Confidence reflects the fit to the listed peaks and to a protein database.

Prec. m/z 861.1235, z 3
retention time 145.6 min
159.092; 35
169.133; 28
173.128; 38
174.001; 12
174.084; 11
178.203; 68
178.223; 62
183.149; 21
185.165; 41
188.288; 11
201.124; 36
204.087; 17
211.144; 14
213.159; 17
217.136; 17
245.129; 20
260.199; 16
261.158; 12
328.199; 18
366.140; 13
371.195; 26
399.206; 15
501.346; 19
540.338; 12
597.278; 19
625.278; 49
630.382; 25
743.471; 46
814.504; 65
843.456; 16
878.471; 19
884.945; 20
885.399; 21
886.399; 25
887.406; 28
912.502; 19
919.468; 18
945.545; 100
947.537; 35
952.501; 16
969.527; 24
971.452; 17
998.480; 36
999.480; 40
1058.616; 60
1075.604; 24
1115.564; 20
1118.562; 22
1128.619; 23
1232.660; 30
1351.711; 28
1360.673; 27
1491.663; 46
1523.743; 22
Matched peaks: 260.199 [y2 +IK] | 501.346 [y4 +QI] | 630.382 [y5 +E] | 743.471 [y6 +I] | 814.504 [y7 +A] | 945.545 [y8 +M] | 1058.616 [y9 +I] | 213.159 [b2 +LV] | 969.527 [b9] | 1360.673 [b12 +FDE] | 1523.743 [b13 +Y] | 952.501 [b9-NH3] | 185.165 [a2] | 328.199 [internal KAQ] | 371.195 [internal IEQ]
Hits:
1. LVKAQLSNDFDEYIMAIEQIIK, highly likely
Mass error: -0.9 ppm | Bonds covered: 10 of 21 | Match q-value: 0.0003 | Precursor neutral mass: 2580.349 Da

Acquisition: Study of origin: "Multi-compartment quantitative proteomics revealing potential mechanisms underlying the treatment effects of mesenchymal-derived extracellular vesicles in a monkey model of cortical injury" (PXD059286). The analysed material came from Macaca mulatta. Conditions of this sample: material: depleted plasma; health: cortical injury of primary motor cortex; time: 14 days after injury (before second infusion). Proteolysis was carried out with trypsin. Precursors were fragmented using HCD; instrument: Orbitrap Fusion Lumos.